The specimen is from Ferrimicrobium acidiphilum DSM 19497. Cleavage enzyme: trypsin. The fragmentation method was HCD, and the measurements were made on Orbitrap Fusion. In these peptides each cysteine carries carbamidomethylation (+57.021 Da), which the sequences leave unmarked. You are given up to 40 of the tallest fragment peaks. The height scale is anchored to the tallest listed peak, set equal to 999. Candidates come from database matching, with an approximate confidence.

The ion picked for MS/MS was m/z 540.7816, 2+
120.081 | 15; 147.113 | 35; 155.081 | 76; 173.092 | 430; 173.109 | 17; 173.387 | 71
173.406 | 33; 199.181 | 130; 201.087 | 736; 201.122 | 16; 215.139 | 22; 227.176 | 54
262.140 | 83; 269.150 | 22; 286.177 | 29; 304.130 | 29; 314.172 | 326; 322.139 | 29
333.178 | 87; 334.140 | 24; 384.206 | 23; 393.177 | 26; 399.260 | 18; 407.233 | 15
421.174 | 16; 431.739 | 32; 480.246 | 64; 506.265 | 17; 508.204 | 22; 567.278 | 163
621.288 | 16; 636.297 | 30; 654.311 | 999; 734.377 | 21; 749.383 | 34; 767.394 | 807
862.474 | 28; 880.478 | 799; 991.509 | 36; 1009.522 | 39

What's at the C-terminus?
Lysine, written K.

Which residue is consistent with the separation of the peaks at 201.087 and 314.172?
Observed difference: 113.085. Matching residue: leucine or isoleucine (L/I). Residue mass: 113.084.

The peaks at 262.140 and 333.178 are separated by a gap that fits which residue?
For a gap of 71.038, the match is alanine (A), with residue mass 71.037.

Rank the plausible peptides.
1. AELLSSFADK [confident, 99%]

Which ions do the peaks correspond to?
147.11 y(1)
262.14 y(2)
333.18 y(3)
480.25 y(4)
567.28 y(5)
654.31 y(6)
767.39 y(7)
880.48 y(8)
1009.52 y(9)
201.09 b(2)
314.17 b(3)
636.30 y(6)-H2O
749.38 y(7)-H2O
862.47 y(8)-H2O
431.74 y(8)-H2O^2
991.51 y(9)-H2O
173.09 a(2)
286.18 a(3)
199.18 int. LL-CO
201.12 int. LS
227.18 int. LL
304.13 int. SSF-H2O
322.14 int. SSF
334.14 int. FAD
393.18 int. SSFA
421.17 int. SFAD
120.08 imm. F

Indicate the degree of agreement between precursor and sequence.
The m/z should be 540.7822 in theory, so the error is -1.1 ppm.

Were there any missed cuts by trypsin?
None present.

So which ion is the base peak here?
The peak at m/z 654.311 is assigned to y(6), which represents the last 6 residues (SSFADK), charge 1+.